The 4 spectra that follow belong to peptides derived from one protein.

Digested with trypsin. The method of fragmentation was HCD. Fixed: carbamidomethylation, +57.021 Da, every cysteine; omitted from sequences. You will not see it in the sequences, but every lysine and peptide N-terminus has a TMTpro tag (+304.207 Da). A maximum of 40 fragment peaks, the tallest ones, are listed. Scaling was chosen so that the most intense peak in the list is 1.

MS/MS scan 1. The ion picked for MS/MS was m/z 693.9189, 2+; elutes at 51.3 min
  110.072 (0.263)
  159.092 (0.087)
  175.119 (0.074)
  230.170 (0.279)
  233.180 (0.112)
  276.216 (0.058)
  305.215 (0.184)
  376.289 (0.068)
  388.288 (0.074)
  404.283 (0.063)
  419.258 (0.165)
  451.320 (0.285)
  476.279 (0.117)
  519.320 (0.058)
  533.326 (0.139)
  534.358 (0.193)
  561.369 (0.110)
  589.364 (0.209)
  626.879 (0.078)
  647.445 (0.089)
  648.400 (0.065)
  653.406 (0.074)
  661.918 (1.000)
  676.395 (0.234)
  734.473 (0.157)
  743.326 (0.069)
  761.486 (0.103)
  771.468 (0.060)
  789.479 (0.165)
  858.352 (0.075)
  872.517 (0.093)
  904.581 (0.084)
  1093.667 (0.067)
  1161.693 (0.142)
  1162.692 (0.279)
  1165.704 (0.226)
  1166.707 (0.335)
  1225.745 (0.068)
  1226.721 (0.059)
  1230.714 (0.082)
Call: NGLSLM(ox)K
Confidence: firm
Peak annotations: 661.918 = precursor-CH4SO++, 451.320 = y1, 676.395 = b4, 589.364 = b3, 534.358 = y2-CH4SO, 305.215 = cleaved tag, 789.479 = b5, 419.258 = b1, 734.473 = y4-CH4SO, 476.279 = b2, 561.369 = a3, 761.486 = a5, 872.517 = b6-CH4SO, 647.445 = y3-CH4SO, 904.581 = y6-CH4SO, 648.400 = a4, 771.468 = b5-H2O

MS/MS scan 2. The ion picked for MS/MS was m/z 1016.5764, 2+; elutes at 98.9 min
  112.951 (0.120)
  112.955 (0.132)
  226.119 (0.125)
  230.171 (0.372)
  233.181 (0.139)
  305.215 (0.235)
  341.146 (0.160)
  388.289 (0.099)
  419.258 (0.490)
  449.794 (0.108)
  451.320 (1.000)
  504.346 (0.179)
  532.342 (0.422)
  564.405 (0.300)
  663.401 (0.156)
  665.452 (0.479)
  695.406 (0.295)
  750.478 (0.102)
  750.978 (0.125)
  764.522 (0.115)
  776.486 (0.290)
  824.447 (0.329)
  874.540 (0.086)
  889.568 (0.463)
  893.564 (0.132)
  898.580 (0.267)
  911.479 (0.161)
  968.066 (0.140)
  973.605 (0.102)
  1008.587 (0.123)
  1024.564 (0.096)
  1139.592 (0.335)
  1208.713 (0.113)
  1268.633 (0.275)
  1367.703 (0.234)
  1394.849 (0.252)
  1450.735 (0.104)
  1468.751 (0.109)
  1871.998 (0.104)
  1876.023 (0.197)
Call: NIYESLDEVTIK
Confidence: firm
Peak annotations: 451.320 = y1, 419.258 = b1, 665.452 = y3, 532.342 = b2, 1139.592 = b7, 824.447 = b4, 564.405 = y2, 695.406 = b3, 1268.633 = b8, 305.215 = cleaved tag, 1367.703 = b9, 504.346 = a2, 911.479 = b5, 893.564 = y5, 1008.587 = y6, 764.522 = y4, 1208.713 = y8, 1468.751 = b10, 1450.735 = b10-H2O, 1024.564 = b6

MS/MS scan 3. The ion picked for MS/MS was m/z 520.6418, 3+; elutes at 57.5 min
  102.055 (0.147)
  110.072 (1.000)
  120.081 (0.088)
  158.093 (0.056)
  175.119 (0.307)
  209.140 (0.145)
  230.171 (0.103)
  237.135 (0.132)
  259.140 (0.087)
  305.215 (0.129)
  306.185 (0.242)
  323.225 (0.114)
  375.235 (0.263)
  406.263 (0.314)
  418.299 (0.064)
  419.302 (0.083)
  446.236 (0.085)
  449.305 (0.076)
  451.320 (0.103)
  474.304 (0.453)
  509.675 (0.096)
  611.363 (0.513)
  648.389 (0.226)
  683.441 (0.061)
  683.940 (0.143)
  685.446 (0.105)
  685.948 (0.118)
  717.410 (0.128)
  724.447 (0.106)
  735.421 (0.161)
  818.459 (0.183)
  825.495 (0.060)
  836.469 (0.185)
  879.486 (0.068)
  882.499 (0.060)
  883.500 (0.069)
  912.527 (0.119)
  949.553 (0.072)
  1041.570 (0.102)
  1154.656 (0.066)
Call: TIESTIHVVTR
Confidence: firm
Peak annotations: 110.072 = immonium H, 611.363 = y5, 474.304 = y4, 406.263 = b1, 175.119 = y1, 375.235 = y3, 306.185 = y5++, 648.389 = b3, 836.469 = b5, 818.459 = b5-H2O, 735.421 = b4, 102.055 = immonium E, 209.140 = internal-HV-CO, 237.135 = internal-HV, 305.215 = cleaved tag, 717.410 = b4-H2O, 912.527 = y8, 724.447 = y6, 1041.570 = y9, 259.140 = y2-NH3, 949.553 = b6, 1154.656 = y10, 825.495 = y7, 158.093 = y1-NH3

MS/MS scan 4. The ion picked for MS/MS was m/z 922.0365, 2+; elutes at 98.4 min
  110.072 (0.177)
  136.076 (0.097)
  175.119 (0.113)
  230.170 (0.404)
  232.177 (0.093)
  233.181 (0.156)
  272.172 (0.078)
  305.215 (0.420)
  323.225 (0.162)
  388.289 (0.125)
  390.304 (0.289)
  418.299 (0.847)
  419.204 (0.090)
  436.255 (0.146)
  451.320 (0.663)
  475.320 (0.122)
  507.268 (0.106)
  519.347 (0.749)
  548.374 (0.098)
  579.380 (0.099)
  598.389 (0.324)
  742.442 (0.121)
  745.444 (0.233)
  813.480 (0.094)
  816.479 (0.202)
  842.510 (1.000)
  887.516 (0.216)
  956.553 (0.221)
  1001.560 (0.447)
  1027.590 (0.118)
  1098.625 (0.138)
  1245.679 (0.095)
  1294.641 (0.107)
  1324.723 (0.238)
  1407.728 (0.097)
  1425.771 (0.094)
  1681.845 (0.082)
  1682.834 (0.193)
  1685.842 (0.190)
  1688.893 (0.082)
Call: LTPEAANPFFK
Confidence: firm
Peak annotations: 842.510 = y4, 418.299 = b1, 519.347 = b2, 451.320 = y1, 1001.560 = b7, 305.215 = cleaved tag, 598.389 = y2, 390.304 = a1, 1324.723 = y9, 745.444 = b4, 956.553 = y5, 887.516 = b6, 816.479 = b5, 1027.590 = y6, 1245.679 = b9, 1425.771 = y10

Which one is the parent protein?
Ubiquitin carboxyl-terminal hydrolase 34 (USP34, Q70CQ2, Homo sapiens).